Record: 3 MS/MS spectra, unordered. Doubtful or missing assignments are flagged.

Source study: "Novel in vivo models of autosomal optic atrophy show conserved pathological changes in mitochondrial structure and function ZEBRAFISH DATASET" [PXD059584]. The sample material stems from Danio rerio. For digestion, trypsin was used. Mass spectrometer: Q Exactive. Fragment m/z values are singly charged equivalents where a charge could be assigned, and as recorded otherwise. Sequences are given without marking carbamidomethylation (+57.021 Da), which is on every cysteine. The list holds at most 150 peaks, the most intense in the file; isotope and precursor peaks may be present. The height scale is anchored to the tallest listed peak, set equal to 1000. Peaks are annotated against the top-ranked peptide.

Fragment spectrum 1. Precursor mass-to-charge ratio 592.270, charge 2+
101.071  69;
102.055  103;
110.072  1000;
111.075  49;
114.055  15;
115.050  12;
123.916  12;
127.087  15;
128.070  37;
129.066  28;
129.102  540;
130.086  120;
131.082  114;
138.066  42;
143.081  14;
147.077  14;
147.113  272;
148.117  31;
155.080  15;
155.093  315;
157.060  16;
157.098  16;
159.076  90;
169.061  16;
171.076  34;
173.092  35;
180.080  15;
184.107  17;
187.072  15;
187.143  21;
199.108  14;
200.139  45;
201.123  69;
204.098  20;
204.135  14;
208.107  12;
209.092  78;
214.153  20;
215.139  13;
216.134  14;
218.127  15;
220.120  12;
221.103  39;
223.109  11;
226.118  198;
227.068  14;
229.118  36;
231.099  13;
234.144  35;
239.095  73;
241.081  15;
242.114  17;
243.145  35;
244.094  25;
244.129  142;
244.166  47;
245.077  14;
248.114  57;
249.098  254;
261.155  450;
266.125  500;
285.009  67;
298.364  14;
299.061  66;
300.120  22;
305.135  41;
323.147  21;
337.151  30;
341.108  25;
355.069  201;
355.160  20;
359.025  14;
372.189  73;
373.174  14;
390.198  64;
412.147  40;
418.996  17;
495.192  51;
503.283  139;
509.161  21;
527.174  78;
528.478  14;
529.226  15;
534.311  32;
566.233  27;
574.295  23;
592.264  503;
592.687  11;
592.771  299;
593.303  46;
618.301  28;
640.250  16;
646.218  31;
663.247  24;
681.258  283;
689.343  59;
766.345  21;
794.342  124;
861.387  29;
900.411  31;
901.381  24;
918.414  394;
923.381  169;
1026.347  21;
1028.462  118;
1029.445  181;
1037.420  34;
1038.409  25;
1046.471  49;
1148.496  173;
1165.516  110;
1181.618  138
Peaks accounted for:
y1	147.11
y2	261.16
y3	390.20
y4	503.28
y5	618.30
y6	689.34
y8	861.39
y9	918.41
y10	1046.47
b2	266.13
b3	323.15
b5	495.19
b6	566.23
b7	681.26
b8	794.34
b9	923.38
b10	1037.42
y1-H2O	129.10
y1-NH3	130.09
y2-H2O	243.15
y2-NH3	244.13
y3-H2O	372.19
y3-NH3	373.17
y9-H2O	900.41
y9-NH3	901.38
y10-H2O	1028.46
y10-NH3	1029.45
b2-H2O	248.11
b2-NH3	249.10
b3-H2O	305.14
b5-H2O²⁺	239.10
b7-H2O	663.25
a8	766.35
int. GG	115.05
int. DA-CO	159.08
int. DA	187.07
int. DL-CO	201.12
int. DL	229.12
int. EN	244.09
Imm-Q	101.07
Imm-E	102.06
Imm-H	110.07
Imm-H iso1	111.08
y1 iso1	148.12
What it could be:
#1 HQGGDADLENK: confident

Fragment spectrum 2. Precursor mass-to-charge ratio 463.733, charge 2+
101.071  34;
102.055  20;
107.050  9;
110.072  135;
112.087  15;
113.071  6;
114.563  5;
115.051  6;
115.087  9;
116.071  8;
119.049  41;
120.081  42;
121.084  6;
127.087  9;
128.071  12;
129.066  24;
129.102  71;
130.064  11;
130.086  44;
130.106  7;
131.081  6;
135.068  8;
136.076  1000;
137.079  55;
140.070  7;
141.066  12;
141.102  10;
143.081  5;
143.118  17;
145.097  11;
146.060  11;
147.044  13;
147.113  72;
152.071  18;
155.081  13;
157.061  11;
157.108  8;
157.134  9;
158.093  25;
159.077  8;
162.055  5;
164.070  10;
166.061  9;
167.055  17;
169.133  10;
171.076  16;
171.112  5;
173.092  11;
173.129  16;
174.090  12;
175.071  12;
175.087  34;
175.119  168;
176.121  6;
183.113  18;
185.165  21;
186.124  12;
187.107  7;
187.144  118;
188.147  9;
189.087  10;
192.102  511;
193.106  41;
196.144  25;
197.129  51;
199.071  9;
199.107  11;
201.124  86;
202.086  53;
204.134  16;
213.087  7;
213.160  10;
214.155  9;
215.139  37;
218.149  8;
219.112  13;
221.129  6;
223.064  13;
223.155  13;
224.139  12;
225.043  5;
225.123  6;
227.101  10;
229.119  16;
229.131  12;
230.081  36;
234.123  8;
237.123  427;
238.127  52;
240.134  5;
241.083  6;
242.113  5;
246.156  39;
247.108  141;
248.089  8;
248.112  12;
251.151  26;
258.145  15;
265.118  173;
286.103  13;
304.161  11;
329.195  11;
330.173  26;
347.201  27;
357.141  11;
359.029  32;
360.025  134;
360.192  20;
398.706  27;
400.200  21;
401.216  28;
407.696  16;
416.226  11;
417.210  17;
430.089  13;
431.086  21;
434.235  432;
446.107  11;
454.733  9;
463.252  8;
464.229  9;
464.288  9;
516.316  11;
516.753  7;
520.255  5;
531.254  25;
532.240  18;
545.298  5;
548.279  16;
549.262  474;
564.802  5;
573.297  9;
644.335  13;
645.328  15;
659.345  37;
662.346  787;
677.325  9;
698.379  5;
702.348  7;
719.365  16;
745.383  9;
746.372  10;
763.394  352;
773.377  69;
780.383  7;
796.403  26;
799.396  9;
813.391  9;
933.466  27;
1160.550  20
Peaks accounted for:
y1	175.12
y2	246.16
y3	347.20
y4	434.24
y5	549.26
y6	662.35
y7	763.39
b2	265.12
y1-H2O	157.11
y1-NH3	158.09
y2-NH3	229.13
y3-H2O	329.20
y3-NH3	330.17
y4-H2O	416.23
y4-NH3	417.21
y5-H2O	531.25
y5-NH3	532.24
y6-H2O	644.34
y7-H2O	745.38
y7-NH3	746.37
b2-H2O	247.11
b3-H2O	360.19
a2	237.12
int. TA-CO	145.10
int. TA-H2O	155.08
int. ST-H2O	171.08
int. TA	173.09
int. TL-CO	187.14
int. ST	189.09
int. TL-H2O	197.13
int. LD-CO	201.12
int. TL	215.14
int. LD	229.12
Imm-R-NH3	112.09
Imm-Y	136.08
Imm-Y iso1	137.08
y1 iso1	176.12
int. TL-CO iso1	188.15
a2 iso1	238.13
b2-H2O iso1	248.11
What it could be:
#1 YTLDSTAR: confident

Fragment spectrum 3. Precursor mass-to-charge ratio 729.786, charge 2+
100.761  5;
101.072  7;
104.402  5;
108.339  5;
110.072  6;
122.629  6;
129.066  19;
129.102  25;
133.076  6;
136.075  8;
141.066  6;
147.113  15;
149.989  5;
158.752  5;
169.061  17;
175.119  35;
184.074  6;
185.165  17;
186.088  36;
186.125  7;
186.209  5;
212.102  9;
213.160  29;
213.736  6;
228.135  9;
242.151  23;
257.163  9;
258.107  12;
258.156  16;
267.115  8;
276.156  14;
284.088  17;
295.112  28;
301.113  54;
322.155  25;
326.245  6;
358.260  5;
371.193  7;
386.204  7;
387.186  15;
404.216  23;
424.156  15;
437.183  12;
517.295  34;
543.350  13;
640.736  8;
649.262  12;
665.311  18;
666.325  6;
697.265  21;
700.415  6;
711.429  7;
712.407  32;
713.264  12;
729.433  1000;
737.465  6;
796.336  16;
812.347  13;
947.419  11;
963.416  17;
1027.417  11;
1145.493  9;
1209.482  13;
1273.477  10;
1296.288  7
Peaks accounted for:
y1	175.12
y2	322.16
y3	437.18
y5	697.27
y6	796.34
y10	1273.48
b2	186.09
b3	301.11
y2-CH4SO	258.16
y10-CH4SO	1209.48
b2-NH3	169.06
b3-NH3	284.09
Imm-Q	101.07
What it could be:
#1 GQDM[+15.9949]SQVMEDM[+15.9949]R: likely
#2 GQDMSQVM[+15.9949]EDM[+15.9949]R: unlikely
Positional isomers that this scan does not fully resolve.